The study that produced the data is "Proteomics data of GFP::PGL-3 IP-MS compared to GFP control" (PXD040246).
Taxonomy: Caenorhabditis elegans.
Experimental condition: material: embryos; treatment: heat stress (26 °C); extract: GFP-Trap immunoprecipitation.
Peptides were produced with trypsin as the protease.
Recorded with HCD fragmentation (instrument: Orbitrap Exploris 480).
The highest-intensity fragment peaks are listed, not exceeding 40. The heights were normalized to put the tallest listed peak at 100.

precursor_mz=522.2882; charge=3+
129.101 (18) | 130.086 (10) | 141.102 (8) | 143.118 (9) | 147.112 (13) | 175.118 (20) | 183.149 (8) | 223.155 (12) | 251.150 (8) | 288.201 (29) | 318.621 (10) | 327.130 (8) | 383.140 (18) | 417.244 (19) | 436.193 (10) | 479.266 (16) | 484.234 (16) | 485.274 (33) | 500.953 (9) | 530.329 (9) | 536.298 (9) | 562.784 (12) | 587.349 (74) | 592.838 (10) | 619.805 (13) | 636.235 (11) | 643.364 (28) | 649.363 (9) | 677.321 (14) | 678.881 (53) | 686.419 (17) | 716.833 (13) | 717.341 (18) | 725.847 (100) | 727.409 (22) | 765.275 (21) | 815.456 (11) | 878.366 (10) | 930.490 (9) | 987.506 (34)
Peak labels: 129.101 is y1-18, 130.086 is y1-17, 147.112 is y1, 223.155 is a2, 251.150 is b2, 479.266 is b4, 500.953 is precursor-64^3+, 649.363 is b6
Peptide: HIEVIGLM(ox)HTSALK - fairly confident, 90%
Mods: oxidation on M8
Chemical formula: C69H117N19O20S
Mass error: -1.0 ppm
Matched intensity: 12%
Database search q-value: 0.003
Protein: Kinesin-like protein (bmk-1, G5ECF4)
Protein positions: 472-485
Species: Caenorhabditis elegans
Neutral mass: 1563.843 Da
Stretches of unproven order: H1-I2, E3-V4, I5-G6, L7-L13